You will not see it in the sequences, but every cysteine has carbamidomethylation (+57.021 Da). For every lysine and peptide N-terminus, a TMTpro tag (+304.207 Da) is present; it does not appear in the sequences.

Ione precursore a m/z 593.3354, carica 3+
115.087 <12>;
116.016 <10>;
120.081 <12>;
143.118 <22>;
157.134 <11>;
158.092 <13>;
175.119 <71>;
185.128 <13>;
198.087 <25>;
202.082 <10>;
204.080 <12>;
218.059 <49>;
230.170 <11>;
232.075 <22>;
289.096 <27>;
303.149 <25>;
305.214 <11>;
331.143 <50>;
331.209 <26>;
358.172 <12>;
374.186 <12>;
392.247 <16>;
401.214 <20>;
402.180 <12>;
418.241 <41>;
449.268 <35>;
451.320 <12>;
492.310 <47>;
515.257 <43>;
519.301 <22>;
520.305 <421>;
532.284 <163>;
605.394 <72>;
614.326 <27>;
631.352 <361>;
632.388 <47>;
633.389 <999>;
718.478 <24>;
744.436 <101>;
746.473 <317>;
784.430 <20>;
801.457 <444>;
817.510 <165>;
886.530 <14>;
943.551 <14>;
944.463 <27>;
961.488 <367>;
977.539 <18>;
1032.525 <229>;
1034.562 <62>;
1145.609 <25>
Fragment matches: int AL-CO 157.134 | y1-NH3 158.092 | y1 175.119 | int AL 185.128 | int NS 202.082 | int AC-CO 204.080 | int CG 218.059 | int AC 232.075 | int ACG 289.096 | tag ion 305.214 | int CGI 331.143 | y3 331.209 | int VNSG 358.172 | b1 392.247 | y4-NH3 401.214 | int LACG 402.180 | y4 418.241 | b2 449.268 | a3 492.310 | y5-NH3 515.257 | b3 520.305 | y5 532.284 | a4 605.394 | y6-NH3 614.326 | y6 631.352 | b4 633.389 | a5 718.478 | y7 744.436 | b5 746.473 | y8-NH3 784.430 | y8 801.457 | b6 817.510 | y9-NH3 944.463 | y9 961.488 | b7 977.539 | y10 1032.525 | b8 1034.562 | y11 1145.609
Peptide matches:
1) SGALLACGIVNSGVR (99%)
Chemical formula: C69[13C]7H133N21[15N]2O23S; Calculated mass: 1776.9841 Da; Matched intensity: 95%; Bond coverage: 13 of 14; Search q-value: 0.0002; From protein: 26S proteasome non-ATPase regulatory subunit 2 (Psmd2, Q4FZT9); Position in protein: 442-456; Organism: Rattus norvegicus; Order not shown by the fragments: G13-V14

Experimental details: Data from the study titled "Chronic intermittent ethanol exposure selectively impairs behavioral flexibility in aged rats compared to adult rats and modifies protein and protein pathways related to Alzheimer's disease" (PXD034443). The sample was taken from Rattus norvegicus. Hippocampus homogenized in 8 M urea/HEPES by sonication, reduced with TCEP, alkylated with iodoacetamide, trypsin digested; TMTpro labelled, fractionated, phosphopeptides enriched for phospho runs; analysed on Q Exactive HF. Protease used: trypsin. Note that the instrument was Q Exactive HF.